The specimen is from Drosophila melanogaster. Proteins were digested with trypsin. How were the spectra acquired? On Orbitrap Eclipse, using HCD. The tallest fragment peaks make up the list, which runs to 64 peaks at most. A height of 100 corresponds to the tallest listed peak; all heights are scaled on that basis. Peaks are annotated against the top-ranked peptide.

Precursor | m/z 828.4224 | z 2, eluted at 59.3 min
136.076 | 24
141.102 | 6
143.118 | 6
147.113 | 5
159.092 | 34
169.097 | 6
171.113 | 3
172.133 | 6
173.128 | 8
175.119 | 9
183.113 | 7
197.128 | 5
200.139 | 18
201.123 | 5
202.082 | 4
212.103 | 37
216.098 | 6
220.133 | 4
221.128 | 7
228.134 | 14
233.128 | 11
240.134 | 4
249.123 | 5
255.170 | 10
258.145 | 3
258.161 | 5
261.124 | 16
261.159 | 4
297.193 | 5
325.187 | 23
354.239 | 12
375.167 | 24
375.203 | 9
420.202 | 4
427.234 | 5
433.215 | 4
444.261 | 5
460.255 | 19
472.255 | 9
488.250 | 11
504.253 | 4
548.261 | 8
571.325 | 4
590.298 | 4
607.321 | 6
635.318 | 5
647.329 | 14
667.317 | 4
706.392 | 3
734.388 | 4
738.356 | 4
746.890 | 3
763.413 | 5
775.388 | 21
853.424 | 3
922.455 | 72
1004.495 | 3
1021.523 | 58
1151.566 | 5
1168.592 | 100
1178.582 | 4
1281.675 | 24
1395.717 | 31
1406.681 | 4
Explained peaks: Y immonium at 136.076, y1 at 175.119, int(NI-CO) at 200.139, int(PN) at 212.103, int(NI) at 228.134, a2 at 233.128, b2 at 261.124, int(IF) at 261.159, int(PNI) at 325.187, b3 at 375.167, int(NIF) at 375.203, y3 at 420.202, a4 at 460.255, int(PNIF) at 472.255, b4 at 488.250, y4 at 548.261, int(PNIFV) at 571.325, a5 at 607.321, b5 at 635.318, y5 at 647.329, a6 at 706.392, b6 at 734.388, y12 2+ at 746.890, y6 at 775.388, y7 at 922.455, y8-NH3 at 1004.495, y8 at 1021.523, y9-NH3 at 1151.566, y9 at 1168.592, y10 at 1281.675, y11 at 1395.717
Hits:
- YPNIFVFQVQNMR 0.99
PTMs: none; Chemical formula: C77H114N20O19S; Calculated mass: 1654.8290 Da; Share of listed intensity explained: 74%; Bonds covered: 11 of 12; Protein match: Ribosome assembly factor mrt4 (RpLP0-like, Q7K1Q7); Position in protein: 37-49; Species: Drosophila melanogaster; Precursor neutral mass: 1654.830 Da; Residues whose order the peaks leave open: N11-M12